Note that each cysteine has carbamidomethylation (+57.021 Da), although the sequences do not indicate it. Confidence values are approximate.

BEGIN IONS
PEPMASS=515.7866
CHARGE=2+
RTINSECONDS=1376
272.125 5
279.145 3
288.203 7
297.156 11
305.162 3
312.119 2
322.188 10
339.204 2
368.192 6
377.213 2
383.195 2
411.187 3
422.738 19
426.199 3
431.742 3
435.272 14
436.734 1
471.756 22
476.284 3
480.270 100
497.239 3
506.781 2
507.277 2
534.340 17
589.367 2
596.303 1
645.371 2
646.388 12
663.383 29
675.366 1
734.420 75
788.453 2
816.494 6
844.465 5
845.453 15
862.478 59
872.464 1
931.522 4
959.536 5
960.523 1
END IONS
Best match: APQAEVLFR - 0.99
Mass error: -2.0 ppm | Cleavages seen: 7 of 8 | Protein match: Non-ribosomal peptide synthase (MXAN_4598, Q1D3K7) | Location: 1401-1409 | Organism: Myxococcus xanthus | Residues the ladder does not order: F8-R9
Marked peaks:
322.188 → y2
435.272 → y3
534.340 → y4
663.383 → y5
734.420 → y6
862.478 → y7
431.742 → y7^2
959.536 → y8
480.270 → y8^2
297.156 → b3
368.192 → b4
497.239 → b5
596.303 → b6
305.162 → y2-NH3
645.371 → y5-H2O
844.465 → y7-H2O
845.453 → y7-NH3
422.738 → y7-H2O^2
471.756 → y8-NH3^2
279.145 → b3-H2O
506.781 → precursor-H2O^2
507.277 → precursor-NH3^2
426.199 → int PQAE

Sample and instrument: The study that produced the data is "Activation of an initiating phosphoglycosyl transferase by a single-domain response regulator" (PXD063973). In terms of species, the sample is from Myxococcus xanthus DK 1622. Sample details: strain: DK1622 background; material: cells. Proteolytic enzyme: trypsin. Setup: Orbitrap Exploris 480, HCD.